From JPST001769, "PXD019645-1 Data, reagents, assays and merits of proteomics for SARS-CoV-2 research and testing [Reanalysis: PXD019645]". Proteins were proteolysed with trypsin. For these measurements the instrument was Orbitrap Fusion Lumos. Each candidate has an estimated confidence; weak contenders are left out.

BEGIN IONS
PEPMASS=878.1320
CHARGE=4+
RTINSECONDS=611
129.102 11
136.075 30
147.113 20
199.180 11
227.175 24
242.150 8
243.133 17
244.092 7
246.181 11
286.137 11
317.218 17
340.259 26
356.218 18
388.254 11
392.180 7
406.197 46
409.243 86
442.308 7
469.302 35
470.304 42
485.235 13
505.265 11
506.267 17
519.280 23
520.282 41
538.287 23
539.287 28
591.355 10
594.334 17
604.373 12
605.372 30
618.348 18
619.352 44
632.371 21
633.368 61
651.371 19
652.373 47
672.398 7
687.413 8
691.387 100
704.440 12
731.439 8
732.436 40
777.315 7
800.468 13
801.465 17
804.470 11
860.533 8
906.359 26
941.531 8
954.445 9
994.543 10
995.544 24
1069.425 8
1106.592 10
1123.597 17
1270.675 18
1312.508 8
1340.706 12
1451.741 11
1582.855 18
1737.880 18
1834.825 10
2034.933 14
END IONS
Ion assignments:
594.334 y5+
691.387 y6+
804.470 y7+
941.531 y8+
1834.825 y15+
2034.933 y17+
777.315 b7+
906.359 b8+
1069.425 b9+
1312.508 b11+
136.075 Imm-Y
Top candidate: KGTC[Carbamidomethyl]SDQEYDQYSLEDEEEFDHLPPPQPR, probability 90%
Formula: C150H217N39O57S
Calculated monoisotopic mass: 3508.5001 Da
Explained intensity: 18%
Residues the ladder does not order: K1-Q7, D10-Q11, S13-L14, E15-D21, P25-R29